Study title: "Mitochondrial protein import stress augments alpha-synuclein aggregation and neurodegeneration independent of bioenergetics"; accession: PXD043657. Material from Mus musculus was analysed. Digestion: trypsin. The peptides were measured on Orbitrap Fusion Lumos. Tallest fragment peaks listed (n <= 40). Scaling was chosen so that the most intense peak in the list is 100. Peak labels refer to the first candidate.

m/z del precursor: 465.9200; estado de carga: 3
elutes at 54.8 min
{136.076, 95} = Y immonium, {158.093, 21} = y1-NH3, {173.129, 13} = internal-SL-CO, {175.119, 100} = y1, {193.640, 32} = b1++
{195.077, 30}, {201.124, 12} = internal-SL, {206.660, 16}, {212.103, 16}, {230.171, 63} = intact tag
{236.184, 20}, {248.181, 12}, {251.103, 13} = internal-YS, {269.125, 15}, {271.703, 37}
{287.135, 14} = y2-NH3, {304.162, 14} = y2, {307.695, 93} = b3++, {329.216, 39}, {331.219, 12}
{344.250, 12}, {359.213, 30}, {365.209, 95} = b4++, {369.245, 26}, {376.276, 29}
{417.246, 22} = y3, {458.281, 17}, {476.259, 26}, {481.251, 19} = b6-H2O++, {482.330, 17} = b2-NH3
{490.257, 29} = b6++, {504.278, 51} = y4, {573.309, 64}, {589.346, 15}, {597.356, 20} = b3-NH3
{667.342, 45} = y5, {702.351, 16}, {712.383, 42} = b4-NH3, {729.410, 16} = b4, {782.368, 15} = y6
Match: (tmt)-RLDDYSLER, 99%
Explained intensity: 66%; Backbone bonds with an ion: 7 of 8; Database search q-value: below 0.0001; Protein: Voltage-dependent P/Q-type calcium channel subunit alpha-1A (Cacna1a, P97445); Measured neutral mass: 1394.738 Da; Order taken from the database: L2-D3